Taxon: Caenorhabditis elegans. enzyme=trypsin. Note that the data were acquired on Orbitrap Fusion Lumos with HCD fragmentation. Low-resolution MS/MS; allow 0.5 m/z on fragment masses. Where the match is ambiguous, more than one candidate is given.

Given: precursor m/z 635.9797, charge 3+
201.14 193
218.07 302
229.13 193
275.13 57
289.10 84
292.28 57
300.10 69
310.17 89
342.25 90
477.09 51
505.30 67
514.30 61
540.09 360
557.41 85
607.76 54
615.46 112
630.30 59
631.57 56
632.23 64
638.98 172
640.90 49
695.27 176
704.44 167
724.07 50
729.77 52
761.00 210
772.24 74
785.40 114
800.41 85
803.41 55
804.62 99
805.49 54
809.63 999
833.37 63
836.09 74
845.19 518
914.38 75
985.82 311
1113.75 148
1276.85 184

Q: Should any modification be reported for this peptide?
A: Yes. Modification list: carbamidomethylation on C2.

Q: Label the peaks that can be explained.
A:
y2: 310.17
y3++: 229.13
y4: 514.30
y5: 615.46
y7: 785.40
y8: 914.38
y9: 985.82
y10: 1113.75
y10++: 557.41
y11: 1276.85
y11++: 638.98
y12++: 695.27
y13++: 761.00
y14++: 809.63
y14+++: 540.09
y15++: 845.19
b2: 218.07
b3: 289.10
y2-H2O: 292.28
y14-H2O++: 800.41
y15-H2O++: 836.09

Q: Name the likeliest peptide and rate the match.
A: GC[Carbamidomethyl]APMIYKAEGLTGFYK [99%]

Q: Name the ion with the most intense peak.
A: m/z: 809.63 | Ion: y14++ | Description: the last 14 residues (PMIYKAEGLTGFYK), charge 2+

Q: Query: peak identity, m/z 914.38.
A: Peak m/z 914.38 -> y8: the last 8 residues (EGLTGFYK), charge 1+.

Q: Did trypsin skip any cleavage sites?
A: 1 (after K8).

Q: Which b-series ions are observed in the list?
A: b2 and b3.